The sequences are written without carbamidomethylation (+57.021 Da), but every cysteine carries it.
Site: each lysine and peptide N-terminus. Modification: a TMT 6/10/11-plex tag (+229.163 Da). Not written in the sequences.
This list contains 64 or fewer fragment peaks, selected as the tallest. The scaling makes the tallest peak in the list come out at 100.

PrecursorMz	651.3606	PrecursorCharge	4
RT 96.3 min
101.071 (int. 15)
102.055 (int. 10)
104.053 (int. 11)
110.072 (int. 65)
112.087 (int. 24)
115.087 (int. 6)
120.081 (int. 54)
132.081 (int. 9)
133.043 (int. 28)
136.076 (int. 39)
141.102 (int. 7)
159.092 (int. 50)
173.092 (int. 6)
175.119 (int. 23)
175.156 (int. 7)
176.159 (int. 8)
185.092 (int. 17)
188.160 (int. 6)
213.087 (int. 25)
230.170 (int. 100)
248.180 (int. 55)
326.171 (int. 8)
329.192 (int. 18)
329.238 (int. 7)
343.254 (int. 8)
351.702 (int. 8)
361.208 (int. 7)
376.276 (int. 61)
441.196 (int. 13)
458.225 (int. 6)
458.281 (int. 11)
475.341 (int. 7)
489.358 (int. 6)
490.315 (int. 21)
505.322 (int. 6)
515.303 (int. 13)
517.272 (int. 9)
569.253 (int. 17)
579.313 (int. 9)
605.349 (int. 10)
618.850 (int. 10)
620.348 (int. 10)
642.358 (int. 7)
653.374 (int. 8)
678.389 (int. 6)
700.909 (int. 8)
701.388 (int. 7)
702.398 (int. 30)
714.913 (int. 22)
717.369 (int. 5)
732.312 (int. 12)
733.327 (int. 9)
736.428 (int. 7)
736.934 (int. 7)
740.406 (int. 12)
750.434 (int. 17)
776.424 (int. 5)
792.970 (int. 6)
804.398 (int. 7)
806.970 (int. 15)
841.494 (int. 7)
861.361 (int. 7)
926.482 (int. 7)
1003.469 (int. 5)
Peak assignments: cleaved tag 230.170, W immonium 159.092, R-NH3 immonium 112.087, y1 175.119, b11^2 714.913, y3 329.192, b12^2 750.434, Q immonium 101.071, b13^2 806.970, b3 515.303, y8-CH4SO 740.406, b2 458.281, M immonium 104.053, y7-CH4SO 653.374, b1 343.254, y8 804.398, y9-CH4SO 926.482, y7 717.369
Call: IDGPPPRPQLQALWSGAM[+15.9949]IPGR, 90%
Modified residues: oxidation on M18; Elemental formula: C114[13C]4H189N32[15N]O31S; Matched intensity: 35%; Bonds covered: 10 of 21; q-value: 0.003; Source protein: Alpha-1-B glycoprotein (A1BG, A0A8I3MIF9); Position in protein: 494-515; Protein's organism: Canis lupus; Measured neutral mass: 2601.413 Da

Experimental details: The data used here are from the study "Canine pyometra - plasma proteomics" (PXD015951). Origin (species): Canis lupus familiaris. Conditions of this sample: material: blood plasma. For digestion, trypsin was used. Instrument for these spectra: Q Exactive Plus.